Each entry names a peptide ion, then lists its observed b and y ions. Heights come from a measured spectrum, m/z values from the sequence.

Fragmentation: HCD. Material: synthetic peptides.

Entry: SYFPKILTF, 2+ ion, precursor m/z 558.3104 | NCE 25
166.086 500 y1
251.103 679 b2
267.134 220 y2
359.729 50 y6^2
398.171 150 b3
433.263 330 y7^2
475.771 80 b8^2
621.397 50 y5
718.450 999 y6
736.403 60 b6
849.487 160 b7
865.518 669 y7
950.535 300 b8

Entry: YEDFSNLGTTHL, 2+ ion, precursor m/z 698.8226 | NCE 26
269.161 120 y2
293.113 529 b2
370.208 190 y3
408.140 490 b3
471.256 90 y4
528.278 519 y5
552.770 10 y10^2
555.209 40 b4
617.291 20 y11^2
633.275 10 b11^2
641.362 190 y6
755.405 240 y7
756.284 20 b6
842.437 589 y8
869.368 60 b7
989.505 310 y9
1104.532 999 y10
1233.575 150 y11

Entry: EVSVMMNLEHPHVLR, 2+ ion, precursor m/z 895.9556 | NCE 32
175.119 180 y1
229.118 150 b2
288.203 140 y2
316.150 190 b3
387.271 70 y3
415.219 110 b4
524.330 80 y4
546.259 50 b5
557.809 40 y9^2
621.383 999 y5
623.330 100 y10^2
677.300 20 b6
688.850 150 y11^2
738.384 90 y12^2
758.442 559 y6
781.900 170 y13^2
791.343 20 b7
831.434 50 y14^2
887.485 410 y7
904.427 30 b8
1000.569 220 y8
1033.469 20 b9
1114.612 450 y9
1170.528 80 b10
1245.652 509 y10
1376.693 509 y11
1404.640 30 b12
1475.761 80 y12
1503.708 30 b13
1562.793 130 y13
1616.792 20 b14

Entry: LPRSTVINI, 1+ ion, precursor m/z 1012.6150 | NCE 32
367.245 90 b3
454.277 40 b4
555.325 20 b5
654.393 50 b6
767.477 80 b7
802.478 120 y7
881.520 120 b8
899.531 999 y8

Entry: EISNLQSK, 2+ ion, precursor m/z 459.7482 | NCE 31
147.113 80 y1
234.145 340 y2
243.134 70 b2
330.166 30 b3
338.685 30 y6^2
362.203 210 y3
444.209 20 b4
475.287 330 y4
589.330 230 y5
676.362 999 y6
789.446 30 y7

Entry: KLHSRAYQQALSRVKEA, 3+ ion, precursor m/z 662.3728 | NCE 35
219.098 26 y2
242.186 210 b2
347.193 184 y3
379.245 79 b3
401.743 26 y7^2
428.743 79 b7^2
437.261 79 y8^2
492.772 210 b8^2
501.291 131 y9^2
556.802 210 b9^2
592.320 105 b10^2
648.862 53 b11^2
689.394 263 y6
760.421 79 y13^2
802.478 263 y7
803.937 395 y14^2
819.963 79 b14^2
856.479 79 b7
872.466 999 y15^2
884.010 105 b15^2
929.008 473 y16^2
984.537 105 b8
1001.574 131 y9
1112.596 26 b9

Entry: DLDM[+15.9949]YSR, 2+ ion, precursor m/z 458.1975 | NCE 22
175.119 30 y1
229.118 260 b2
262.151 70 y2
286.628 20 y4^2
344.145 240 b3
400.684 90 y6^2
425.214 160 y3
491.181 30 b4
572.250 180 y4
687.277 999 y5

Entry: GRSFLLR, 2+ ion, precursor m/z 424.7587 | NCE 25
175.119 949 y1
214.130 160 b2
281.161 20 b5^2
288.203 100 y2
301.162 40 b3
337.703 20 b6^2
396.248 70 y6^2
401.287 130 y3
448.230 100 b4
548.355 220 y4
561.314 619 b5
635.388 909 y5
674.398 999 b6

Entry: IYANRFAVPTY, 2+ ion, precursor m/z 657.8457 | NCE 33
182.081 150 y1
277.155 70 b2
283.129 260 y2
348.192 20 b3
380.182 559 y3
418.724 20 b7^2
479.250 30 y4
618.336 60 b5
765.404 30 b6
836.441 280 b7
935.510 999 b8
967.500 40 y8
1038.537 190 y9
1133.610 40 b10
1201.600 50 y10

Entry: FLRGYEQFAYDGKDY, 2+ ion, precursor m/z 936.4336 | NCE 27
297.108 71 y2
416.180 143 y7^2
417.261 107 b3
425.203 178 y3
474.282 36 b4
482.225 500 y4
521.261 71 b8^2
556.780 36 b9^2
597.251 285 y5
637.346 107 b5
760.315 178 y6
766.388 214 b6
788.383 143 b13^2
831.352 143 y7
845.897 999 b14^2
894.447 321 b7
978.420 71 y8
1041.515 250 b8
1106.479 36 y9
1112.552 428 b9
1275.616 321 b10
1390.643 392 b11
1447.664 214 b12

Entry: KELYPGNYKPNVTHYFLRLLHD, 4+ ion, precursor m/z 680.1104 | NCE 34
134.045 111 y1
258.145 250 b2
271.104 749 y2
371.229 194 b3
384.188 83 y3
497.272 55 y4
534.292 416 b4
538.798 83 y8^2
542.291 166 y13^3
547.951 28 b14^3
584.990 55 y14^3
607.327 222 y9^2
639.344 28 y15^3
652.835 83 b11^2
653.373 111 y5
657.851 139 y10^2
677.358 55 y16^3
688.366 83 b6
696.366 83 y17^3
707.385 83 y11^2
728.716 832 y18^3
764.407 111 y12^2
766.457 166 y6
778.751 55 b19^3
783.071 139 y19^3
802.409 139 b7
812.933 999 y13^2
816.446 55 b20^3
821.423 55 b14^2
863.780 28 y21^3
876.981 139 y14^2
913.525 305 y7
958.513 111 y15^2
965.473 111 b8
1044.045 83 y17^2
1076.589 305 y8
1092.571 222 y18^2
1093.568 222 b9
1213.648 111 y9
1314.695 55 y10

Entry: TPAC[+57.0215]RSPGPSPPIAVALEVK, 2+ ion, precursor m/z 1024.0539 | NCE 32
147.113 166 y1
246.181 389 y2
270.145 333 b3
375.224 166 y3
488.308 166 y4
559.345 389 y5
586.277 166 b5
603.290 166 b12^2
658.413 166 y6
659.832 166 b13^2
673.309 222 b6
695.351 721 b14^2
729.451 111 y7
744.885 777 b15^2
780.404 999 b16^2
827.383 111 b8
836.946 444 b17^2
901.467 555 b18^2
951.001 222 b19^2
973.530 166 y19^2
1011.468 611 b10
1036.640 222 y10
1318.657 222 b13
1374.799 222 y14
1389.694 222 b14
1461.831 111 y15
1488.763 278 b15
1559.800 166 b16
1672.884 111 b17
1801.927 222 b18

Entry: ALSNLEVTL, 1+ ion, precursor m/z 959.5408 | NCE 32
185.128 460 b2
233.150 290 y2
272.160 190 b3
386.203 799 b4
499.287 999 b5
628.330 709 b6
727.398 160 b7
828.446 80 b8